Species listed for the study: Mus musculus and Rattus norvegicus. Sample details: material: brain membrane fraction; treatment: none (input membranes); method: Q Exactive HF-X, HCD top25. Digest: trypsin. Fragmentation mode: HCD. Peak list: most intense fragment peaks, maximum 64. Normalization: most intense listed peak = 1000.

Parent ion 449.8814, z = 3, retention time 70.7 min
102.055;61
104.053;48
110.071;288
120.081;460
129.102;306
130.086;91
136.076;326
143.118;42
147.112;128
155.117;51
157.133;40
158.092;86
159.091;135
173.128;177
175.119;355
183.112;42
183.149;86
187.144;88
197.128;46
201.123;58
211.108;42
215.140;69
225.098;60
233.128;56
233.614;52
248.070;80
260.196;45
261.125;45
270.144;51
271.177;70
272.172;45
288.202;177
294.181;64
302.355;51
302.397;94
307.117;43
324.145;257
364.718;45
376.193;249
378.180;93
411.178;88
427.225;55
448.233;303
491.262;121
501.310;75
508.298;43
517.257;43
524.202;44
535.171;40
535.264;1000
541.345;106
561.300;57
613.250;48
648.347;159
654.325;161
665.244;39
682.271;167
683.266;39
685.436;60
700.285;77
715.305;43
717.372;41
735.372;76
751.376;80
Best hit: WHSMASLSC[Carbamidomethyl]IR (99%)
PTMs: carbamidomethylation on C9 | Elemental formula: C57H90N18O16S2 | Monoisotopic mass: 1346.6224 Da | Explained intensity: 52% | Bonds covered: 8 of 10 | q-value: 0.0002
Fragment matches: [(175.119, "y1"), (288.202, "y2"), (448.233, "y3"), (535.264, "y4"), (648.347, "y5"), (735.372, "y6"), (324.145, "b2"), (411.178, "b3"), (613.250, "b5"), (700.285, "b6"), (158.092, "y1-NH3"), (271.177, "y2-NH3"), (517.257, "y4-H2O"), (717.372, "y6-H2O"), (524.202, "b4-H2O"), (682.271, "b6-H2O"), (173.128, "internal SL-CO"), (183.112, "internal SL-H2O"), (201.123, "internal SL"), (225.098, "internal HS"), (248.070, "internal SC[Carbamidomethyl]"), (104.053, "imm(M)"), (110.071, "imm(H)"), (159.091, "imm(W)"), (683.266, "b6-H2O iso1")]